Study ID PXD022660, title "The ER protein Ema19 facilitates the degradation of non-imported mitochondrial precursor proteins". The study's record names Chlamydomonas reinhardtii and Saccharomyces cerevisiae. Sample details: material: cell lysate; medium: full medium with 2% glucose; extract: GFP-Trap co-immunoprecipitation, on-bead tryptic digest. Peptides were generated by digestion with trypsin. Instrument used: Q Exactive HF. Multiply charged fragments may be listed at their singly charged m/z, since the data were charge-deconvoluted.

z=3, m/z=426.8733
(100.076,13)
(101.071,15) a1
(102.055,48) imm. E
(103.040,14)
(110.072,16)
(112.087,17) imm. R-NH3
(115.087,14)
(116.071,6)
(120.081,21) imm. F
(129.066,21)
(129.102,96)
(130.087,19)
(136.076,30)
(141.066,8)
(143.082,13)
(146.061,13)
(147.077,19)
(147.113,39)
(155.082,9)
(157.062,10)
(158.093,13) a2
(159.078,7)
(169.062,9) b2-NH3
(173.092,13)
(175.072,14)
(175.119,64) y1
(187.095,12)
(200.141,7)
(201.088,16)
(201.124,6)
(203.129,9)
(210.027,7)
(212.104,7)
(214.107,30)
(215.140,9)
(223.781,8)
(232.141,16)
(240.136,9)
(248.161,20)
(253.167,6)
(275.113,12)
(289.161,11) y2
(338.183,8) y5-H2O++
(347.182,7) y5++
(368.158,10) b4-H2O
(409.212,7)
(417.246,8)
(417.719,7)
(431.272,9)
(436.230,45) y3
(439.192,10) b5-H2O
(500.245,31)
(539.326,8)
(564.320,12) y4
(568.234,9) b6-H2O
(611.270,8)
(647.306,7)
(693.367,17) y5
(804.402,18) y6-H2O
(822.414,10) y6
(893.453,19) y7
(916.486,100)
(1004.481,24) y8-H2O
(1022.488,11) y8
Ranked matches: {"QGAEAEEKFNR": "high, 99%"}
Elemental formula: C53H83N17O20
Theoretical neutral mass: 1277.6000 Da
Precursor error: -1.5 ppm
Share of listed intensity explained: 35%
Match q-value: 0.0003
Residues the ladder does not order: Q1-A3